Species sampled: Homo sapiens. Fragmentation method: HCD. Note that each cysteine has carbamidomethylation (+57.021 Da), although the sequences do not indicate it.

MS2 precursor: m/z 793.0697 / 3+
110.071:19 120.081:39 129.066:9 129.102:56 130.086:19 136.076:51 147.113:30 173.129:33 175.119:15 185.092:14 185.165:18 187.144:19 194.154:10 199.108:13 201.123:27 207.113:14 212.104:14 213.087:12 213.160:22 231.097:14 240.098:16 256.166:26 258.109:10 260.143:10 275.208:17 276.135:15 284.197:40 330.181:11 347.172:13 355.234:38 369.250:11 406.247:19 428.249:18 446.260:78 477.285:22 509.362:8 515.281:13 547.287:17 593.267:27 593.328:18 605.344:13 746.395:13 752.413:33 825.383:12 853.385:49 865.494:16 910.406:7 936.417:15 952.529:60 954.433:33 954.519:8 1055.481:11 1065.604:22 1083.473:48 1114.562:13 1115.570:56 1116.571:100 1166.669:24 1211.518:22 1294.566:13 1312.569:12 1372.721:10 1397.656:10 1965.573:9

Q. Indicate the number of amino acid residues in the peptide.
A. It has 20 residues.

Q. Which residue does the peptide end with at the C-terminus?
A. K, that is, lysine.

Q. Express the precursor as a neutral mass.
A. Neutral mass = 3 × (m/z − 1.00728) = 2376.187 Da.

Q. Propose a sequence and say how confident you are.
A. TGYRDPYTEQTISLFQAMKK (confidence 99%)

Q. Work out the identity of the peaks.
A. 120.081 imm(F); 129.102 y1-H2O; 130.086 y1-NH3; 136.076 imm(Y); 147.113 y1; 275.208 y2; 347.172 internal-FQA; 406.247 y3; 477.285 y4; 593.267 b5; 605.344 y5; 752.413 y6; 825.383 a7; 853.385 b7; 865.494 y7; 936.417 b8-H2O; 952.529 y8; 954.433 b8; 1055.481 a9; 1065.604 y9; 1083.473 b9; 1166.669 y10; 1294.566 b11-H2O; 1312.569 b11

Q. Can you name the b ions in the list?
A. b5, b7, b8, b9 and b11.

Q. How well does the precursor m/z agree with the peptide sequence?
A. The theoretical m/z is 793.0667, which gives an error of +3.7 ppm.

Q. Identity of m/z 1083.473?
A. m/z: 1083.473 | Ion: b9 | Description: the first 9 residues (TGYRDPYTE), charge 1+